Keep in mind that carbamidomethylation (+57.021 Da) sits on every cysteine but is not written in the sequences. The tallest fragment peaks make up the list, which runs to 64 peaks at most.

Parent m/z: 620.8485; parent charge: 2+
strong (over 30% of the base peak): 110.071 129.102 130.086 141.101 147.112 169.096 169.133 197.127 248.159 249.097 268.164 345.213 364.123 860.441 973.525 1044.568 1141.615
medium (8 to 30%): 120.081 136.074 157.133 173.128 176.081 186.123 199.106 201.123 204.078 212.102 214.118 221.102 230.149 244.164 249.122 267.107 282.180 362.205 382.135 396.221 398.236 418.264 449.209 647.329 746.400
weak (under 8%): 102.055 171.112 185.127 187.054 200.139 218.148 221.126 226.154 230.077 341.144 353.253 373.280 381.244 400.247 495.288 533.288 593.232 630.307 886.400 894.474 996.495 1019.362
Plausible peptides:
* VPAINVNDAVTK - 99%
Monoisotopic mass: 1239.6823 Da; Cleavages seen: 10 of 11; Measured neutral mass: 1239.682 Da; Residues the ladder does not order: A9-V10
Ions assigned: 169.096 int PA | 1141.615 y11 | 147.112 y1 | 860.441 y8 | 129.102 y1-H2O | 141.101 int PA-CO | 1044.568 y10 | 248.159 y2 | 197.127 b2 | 973.525 y9 | 130.086 y1-NH3 | 169.133 a2 | 268.164 b3 | 647.329 y6 | 282.180 int PAI | 230.149 y2-H2O | 746.400 y7 | 418.264 y4 | 201.123 int VT | 157.133 int AI-CO | 173.128 int VT-CO | 186.123 int NV-CO | 396.221 int PAIN | 214.118 int NV | 398.236 int AINV | 171.112 int AV | 353.253 a4 | 495.288 b5 | 400.247 y4-H2O | 533.288 y5 | 185.127 int AI | 230.077 int ND | 381.244 b4 | 630.307 y6-NH3

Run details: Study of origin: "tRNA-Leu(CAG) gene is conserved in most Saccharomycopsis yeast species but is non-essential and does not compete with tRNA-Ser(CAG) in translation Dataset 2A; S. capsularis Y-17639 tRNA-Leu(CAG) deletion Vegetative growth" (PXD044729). The biological source of the sample is Saccharomycopsis capsularis. Experimental condition: strain: NRRL Y-17639; genotype: tRNA-Leu(CAG) deletion; material: cells; medium: YPD agar; time: 3 days vegetative growth. Digestion: trypsin. Source instrument: Q Exactive. Processing: isotope clusters collapsed and converted to charge 1; other peaks left as measured.